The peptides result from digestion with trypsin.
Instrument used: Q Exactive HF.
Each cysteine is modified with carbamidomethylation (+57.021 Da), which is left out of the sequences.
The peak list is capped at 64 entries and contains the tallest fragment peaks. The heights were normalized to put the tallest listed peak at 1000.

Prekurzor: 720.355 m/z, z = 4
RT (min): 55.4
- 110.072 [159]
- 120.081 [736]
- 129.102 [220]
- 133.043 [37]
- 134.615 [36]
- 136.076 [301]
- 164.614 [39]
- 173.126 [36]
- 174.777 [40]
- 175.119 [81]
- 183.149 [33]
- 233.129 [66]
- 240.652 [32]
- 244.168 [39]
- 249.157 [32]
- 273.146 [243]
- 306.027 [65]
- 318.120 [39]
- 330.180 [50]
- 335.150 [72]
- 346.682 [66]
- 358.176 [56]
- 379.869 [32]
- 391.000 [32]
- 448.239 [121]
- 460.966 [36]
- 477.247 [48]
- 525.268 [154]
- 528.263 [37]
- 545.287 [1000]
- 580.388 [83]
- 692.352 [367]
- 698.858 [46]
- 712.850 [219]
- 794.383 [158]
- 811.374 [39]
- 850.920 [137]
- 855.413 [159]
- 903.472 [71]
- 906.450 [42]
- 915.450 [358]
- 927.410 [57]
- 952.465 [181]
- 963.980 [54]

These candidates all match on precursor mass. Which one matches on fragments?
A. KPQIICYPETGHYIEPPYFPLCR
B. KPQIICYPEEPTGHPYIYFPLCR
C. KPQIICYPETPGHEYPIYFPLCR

Answer: A
Per candidate, the matched b and y ions number 17 for A, 10 for B and 10 for C.

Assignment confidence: 0.99
Fragment assignments:
- Imm-H, 110.072
- Imm-F, 120.081
- Imm-C(cam), 133.043
- Imm-Y, 136.076
- y1, 175.119
- y4(2+), 273.146
- y2-NH3, 318.120
- y2, 335.150
- y5(2+), 346.682
- internal-PPY, 358.176
- y3, 448.239
- y8(2+), 525.268
- y4-NH3, 528.263
- y4, 545.287
- b5, 580.388
- y5, 692.352
- b12(2+), 712.850
- b13(2+), 794.383
- b14(2+), 850.920
- y6, 855.413
- b7, 903.472
- b15-H2O(2+), 906.450
- b15(2+), 915.450
- y7, 952.465
- b16(2+), 963.980